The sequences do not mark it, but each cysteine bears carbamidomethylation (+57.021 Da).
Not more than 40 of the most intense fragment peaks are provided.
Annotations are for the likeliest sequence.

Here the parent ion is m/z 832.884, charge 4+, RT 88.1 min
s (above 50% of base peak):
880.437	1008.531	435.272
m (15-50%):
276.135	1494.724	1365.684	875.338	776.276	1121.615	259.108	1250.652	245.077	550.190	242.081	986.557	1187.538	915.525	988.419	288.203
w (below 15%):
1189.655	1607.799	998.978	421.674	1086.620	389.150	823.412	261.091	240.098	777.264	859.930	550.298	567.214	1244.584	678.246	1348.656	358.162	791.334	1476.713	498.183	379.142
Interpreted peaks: 288.203 = y2; 435.272 = y3; 550.298 = y4; 823.412 = y6; 880.437 = y7; 1008.531 = y8; 1121.615 = y9; 1250.652 = y10; 1365.684 = y11; 1494.724 = y12; 1607.799 = y13; 1187.538 = y19(2+); 276.135 = b2; 421.674 = b7(2+); 1348.656 = y11-NH3; 1476.713 = y12-H2O; 859.930 = y14-NH3(2+); 259.108 = b2-NH3; 245.077 = int ED; 261.091 = int ME; 358.162 = int IED; 379.142 = int FCA; 389.150 = int MEQ
Peptide candidates: {"FQQDDAHIFCAMEQIEDEIKGCLDFLR": "confident, 99%"}
Chemical formula: C144H218N38O47S3 | Monoisotopic mass: 3327.4999 Da | Cleavages seen: 14 of 26 | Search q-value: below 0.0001 | Species: Homo sapiens | Neutral mass: 3327.507 Da | Residues the ladder does not order: F1-Q2, Q3-H7, F9-Q14, C22-L23, L26-R27

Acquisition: The sample analysed here came from Homo sapiens. Experimental condition: strain: MDA-MB-231; material: conditioned medium (secretome); health: breast cancer; time: 48 h conditioning. Digested with trypsin. Run on Q Exactive HF.